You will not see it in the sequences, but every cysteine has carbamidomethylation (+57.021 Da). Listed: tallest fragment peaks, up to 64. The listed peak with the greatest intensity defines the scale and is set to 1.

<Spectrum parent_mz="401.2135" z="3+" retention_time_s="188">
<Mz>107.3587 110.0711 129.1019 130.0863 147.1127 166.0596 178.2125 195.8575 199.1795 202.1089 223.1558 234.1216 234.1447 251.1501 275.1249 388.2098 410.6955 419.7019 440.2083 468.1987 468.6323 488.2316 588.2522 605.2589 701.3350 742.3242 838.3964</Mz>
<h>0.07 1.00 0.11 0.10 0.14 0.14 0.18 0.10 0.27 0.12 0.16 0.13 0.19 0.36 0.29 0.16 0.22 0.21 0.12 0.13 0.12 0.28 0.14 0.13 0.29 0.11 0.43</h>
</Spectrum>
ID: LLHHLCGHSK (confident)
Intensity explained: 76%
Cleavages seen: 6 of 9
Neutral mass: 1200.619 Da
Fragment assignments:
110.0711	Imm-H
838.3964	y7
251.1501	b4(2+)
275.1249	int. HH
701.3350	y6
488.2316	y8(2+)
199.1795	a2
410.6955	y7-H2O(2+)
419.7019	y7(2+)
234.1447	y2
388.2098	int. LHH
588.2522	y5
147.1127	y1
468.1987	int. HLCG
129.1019	y1-H2O
130.0863	y1-NH3

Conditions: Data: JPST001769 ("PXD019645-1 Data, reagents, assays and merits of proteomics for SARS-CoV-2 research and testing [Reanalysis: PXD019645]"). Enzyme used for proteolysis: trypsin. Acquisition was done on Orbitrap Fusion Lumos.